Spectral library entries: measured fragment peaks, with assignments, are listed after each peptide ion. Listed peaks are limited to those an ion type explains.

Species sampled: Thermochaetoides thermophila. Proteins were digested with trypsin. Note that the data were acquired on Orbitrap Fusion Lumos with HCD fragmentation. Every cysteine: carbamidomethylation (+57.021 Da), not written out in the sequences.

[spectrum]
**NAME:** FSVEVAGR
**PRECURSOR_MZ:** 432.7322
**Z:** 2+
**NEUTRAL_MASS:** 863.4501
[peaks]
m/z 187.1076 intensité 15 [int. SV]
m/z 201.1233 intensité 16 [int. VE-CO]
m/z 207.1127 intensité 46 [a2]
m/z 215.1139 intensité 9 [y2-NH3]
m/z 217.0971 intensité 17 [b2-H2O]
m/z 228.1344 intensité 3 [int. VAG]
m/z 229.1182 intensité 17 [int. VE]
m/z 232.1403 intensité 10 [y2]
m/z 235.1077 intensité 27 [b2]
m/z 286.1518 intensité 9 [y3-NH3]
m/z 303.1776 intensité 22 [y3]
m/z 316.1491 intensité 3 [int. SVE]
m/z 316.1657 intensité 9 [b3-H2O]
m/z 385.2188 intensité 3 [y4-NH3]
m/z 402.2460 intensité 64 [y4]
m/z 513.2778 intensité 12 [y5-H2O]
m/z 531.2884 intensité 100 [y5]
m/z 630.3566 intensité 86 [y6]
m/z 699.3771 intensité 7 [y7-H2O]
m/z 717.3883 intensité 78 [y7]
Confidence: almost certain